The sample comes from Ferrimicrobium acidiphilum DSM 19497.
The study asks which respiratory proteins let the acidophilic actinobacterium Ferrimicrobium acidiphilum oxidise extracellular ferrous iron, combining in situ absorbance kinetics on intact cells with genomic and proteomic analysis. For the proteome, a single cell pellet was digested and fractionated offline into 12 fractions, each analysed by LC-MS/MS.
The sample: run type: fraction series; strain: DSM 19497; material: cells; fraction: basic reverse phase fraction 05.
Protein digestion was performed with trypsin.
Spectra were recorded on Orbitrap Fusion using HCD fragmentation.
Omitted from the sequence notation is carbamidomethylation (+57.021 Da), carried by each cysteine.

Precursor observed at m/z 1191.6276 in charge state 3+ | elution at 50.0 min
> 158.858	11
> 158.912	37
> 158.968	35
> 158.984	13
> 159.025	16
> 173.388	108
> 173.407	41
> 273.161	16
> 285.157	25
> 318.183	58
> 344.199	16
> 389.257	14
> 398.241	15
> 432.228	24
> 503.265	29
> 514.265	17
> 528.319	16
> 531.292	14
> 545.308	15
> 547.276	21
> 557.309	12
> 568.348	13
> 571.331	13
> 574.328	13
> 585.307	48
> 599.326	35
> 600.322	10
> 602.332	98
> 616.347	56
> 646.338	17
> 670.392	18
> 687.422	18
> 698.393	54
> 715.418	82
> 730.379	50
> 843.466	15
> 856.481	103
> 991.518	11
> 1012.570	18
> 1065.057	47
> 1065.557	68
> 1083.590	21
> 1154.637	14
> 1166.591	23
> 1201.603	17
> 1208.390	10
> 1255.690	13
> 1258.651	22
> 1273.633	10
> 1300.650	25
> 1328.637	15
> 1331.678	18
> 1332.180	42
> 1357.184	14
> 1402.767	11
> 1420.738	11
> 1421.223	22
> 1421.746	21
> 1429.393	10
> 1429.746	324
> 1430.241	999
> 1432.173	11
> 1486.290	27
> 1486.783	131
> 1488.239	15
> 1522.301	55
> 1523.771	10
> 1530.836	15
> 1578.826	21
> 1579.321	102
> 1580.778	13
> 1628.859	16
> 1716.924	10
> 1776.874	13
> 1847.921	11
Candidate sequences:
  VAFVNAIPVFIASDPEWADKFTAAGVPIVGDDIK: high, 99%
Molecular formula: C168H254N38O48 | Monoisotopic mass: 3571.8603 Da | Bonds covered: 16 of 33 | Taxon: Ferrimicrobium acidiphilum | Observed mass: 3571.861 Da | Order not shown by the fragments: V1-F3, P8-V9, F10-I11, A12-D14, P15-W17, A18-K20, G25-V26, P27-I28, G30-K34
Fragment matches:
285.157	VNA internal
318.183	b3
344.199	PVF internal
398.241	VNAI internal
432.228	AFVN internal
514.265	b5-NH3
528.319	PVFIA internal
531.292	b5
547.276	y5
585.307	b6-NH3
602.332	b6
646.338	y6
687.422	a7
698.393	b7-NH3
715.418	b7
856.481	y8
1012.570	y10
1065.057	y20^2
1065.557	y20^2 isotope
1154.637	y12
1201.603	y23^2
1255.690	y13
1300.650	b25-H2O^2
1331.678	y25^2
1332.180	y25^2 isotope
1402.767	y14
1420.738	y27-H2O^2
1421.223	y27-NH3^2
1429.746	y27^2
1430.241	y27^2 isotope
1486.290	y28^2
1578.826	y30^2
1628.859	y16-NH3
1716.924	y17